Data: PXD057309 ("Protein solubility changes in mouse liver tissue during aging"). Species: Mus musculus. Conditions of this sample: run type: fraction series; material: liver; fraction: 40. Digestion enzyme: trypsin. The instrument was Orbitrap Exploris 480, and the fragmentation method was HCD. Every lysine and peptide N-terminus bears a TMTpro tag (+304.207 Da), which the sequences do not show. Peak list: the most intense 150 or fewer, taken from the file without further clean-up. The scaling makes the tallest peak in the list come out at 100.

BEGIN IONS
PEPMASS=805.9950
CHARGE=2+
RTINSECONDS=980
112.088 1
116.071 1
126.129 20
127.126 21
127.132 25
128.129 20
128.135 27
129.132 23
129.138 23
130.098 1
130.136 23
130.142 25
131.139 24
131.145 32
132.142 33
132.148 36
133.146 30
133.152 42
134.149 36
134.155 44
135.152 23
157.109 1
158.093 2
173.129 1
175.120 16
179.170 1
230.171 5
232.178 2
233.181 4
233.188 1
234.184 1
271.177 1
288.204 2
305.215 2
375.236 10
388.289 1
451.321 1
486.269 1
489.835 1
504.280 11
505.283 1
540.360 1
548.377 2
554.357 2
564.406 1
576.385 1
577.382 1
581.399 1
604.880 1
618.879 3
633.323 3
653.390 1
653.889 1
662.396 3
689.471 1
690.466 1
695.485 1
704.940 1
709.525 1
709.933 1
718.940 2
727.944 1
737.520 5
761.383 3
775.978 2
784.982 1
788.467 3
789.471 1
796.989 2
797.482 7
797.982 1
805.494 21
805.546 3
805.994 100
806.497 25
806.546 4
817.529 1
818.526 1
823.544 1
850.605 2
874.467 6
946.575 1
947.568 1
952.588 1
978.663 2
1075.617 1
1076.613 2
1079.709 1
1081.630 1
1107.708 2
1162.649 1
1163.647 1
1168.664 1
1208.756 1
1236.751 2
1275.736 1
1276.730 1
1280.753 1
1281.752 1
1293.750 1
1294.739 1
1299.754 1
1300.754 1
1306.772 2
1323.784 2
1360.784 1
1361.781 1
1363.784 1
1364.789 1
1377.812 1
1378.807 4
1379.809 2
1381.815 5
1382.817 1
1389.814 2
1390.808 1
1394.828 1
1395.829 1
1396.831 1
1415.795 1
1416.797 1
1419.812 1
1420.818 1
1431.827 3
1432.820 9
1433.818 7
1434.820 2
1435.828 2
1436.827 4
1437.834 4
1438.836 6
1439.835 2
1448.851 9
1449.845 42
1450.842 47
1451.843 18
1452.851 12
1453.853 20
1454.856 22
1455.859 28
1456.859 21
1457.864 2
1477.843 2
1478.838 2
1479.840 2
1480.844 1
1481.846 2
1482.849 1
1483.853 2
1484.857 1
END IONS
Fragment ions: 175.120 [y1]; 288.204 [y2]; 375.236 [y3]; 504.280 [y4]; 633.323 [y5]; 761.383 [y6]; 874.467 [y7]; 737.520 [b1]; 850.605 [b2]; 978.663 [b3]; 1107.708 [b4]; 554.357 [b4++]; 1236.751 [b5]; 618.879 [b5++]; 1323.784 [b6]; 662.396 [b6++]; 718.940 [b7++]; 157.109 [y1-H2O]; 158.093 [y1-NH3]; 271.177 [y2-NH3]; 486.269 [y4-H2O]; 653.390 [b6-H2O++]; 709.933 [b7-H2O++]; 709.525 [a1]; 1079.709 [a4]; 1208.756 [a5]; 796.989 [precursor-H2O++]; 797.482 [precursor-NH3++]; 805.994 [precursor++]; 112.088 [Imm-R-NH3]; 305.215 [whole tag]; 126.129 [reporter]; 127.126 [reporter]; 127.132 [reporter]; 128.129 [reporter]; 128.135 [reporter]; 129.132 [reporter]; 129.138 [reporter]; 130.136 [reporter]; 130.142 [reporter]; 131.139 [reporter]; 131.145 [reporter]; 132.142 [reporter]; 132.148 [reporter]; 133.146 [reporter]; 133.152 [reporter]; 134.149 [reporter]; 134.155 [reporter]; 135.152 [reporter]; 505.283 [y4 isotope]; 653.889 [b6-H2O++ isotope]; 797.982 [precursor-NH3++ isotope]; 806.497 [precursor++ isotope]
Likeliest peptide: KIQEESLR
Match probability: 0.99
Mods: only the fixed ones
Formula: C58[13C]14H125N15[15N]4O21
Precursor mass error: +6.6 ppm
Cleavages seen: 7 of 7
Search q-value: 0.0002
Protein's organism: Mus musculus
Precursor neutral mass: 1609.975 Da
Stretches of unproven order: none